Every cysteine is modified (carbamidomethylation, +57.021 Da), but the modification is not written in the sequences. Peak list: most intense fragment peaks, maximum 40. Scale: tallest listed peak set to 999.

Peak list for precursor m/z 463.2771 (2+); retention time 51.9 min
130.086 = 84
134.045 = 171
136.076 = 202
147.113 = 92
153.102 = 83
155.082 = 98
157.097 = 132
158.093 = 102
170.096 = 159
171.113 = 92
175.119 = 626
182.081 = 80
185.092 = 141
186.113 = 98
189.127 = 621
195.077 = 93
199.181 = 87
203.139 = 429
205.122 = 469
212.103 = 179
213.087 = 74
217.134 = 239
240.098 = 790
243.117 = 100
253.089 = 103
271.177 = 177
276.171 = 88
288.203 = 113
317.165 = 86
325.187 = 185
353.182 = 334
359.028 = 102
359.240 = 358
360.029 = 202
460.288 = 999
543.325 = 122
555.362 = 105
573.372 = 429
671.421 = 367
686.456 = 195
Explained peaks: [(158.093, "y1-NH3"), (175.119, "y1"), (212.103, "a2"), (240.098, "b2"), (271.177, "y2-NH3"), (288.203, "y2"), (325.187, "a3"), (353.182, "b3"), (359.240, "y3"), (460.288, "y4"), (555.362, "y5-H2O"), (573.372, "y5"), (686.456, "y6")]
Call: [Gln->pyro-Glu]-QQLLTAIR [very high, 99%]
Elemental formula: C41H72N12O12; Mass error: +0.4 ppm; Matched intensity: 50%; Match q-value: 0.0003; Source protein: Fibulin-7 (FBLN7, F6WD07); Protein positions: 58-65; Species: Equus caballus; Observed mass: 924.540 Da

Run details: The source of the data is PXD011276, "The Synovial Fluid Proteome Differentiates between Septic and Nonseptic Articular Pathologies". The sample was taken from Equus caballus. Conditions of this sample: material: synovial fluid; health: healthy; collection: post mortem, abattoir; extract: ProteoMiner low-abundance protein enrichment, on-bead tryptic digest. The proteins had been digested by trypsin. Acquisition was done on Q Exactive.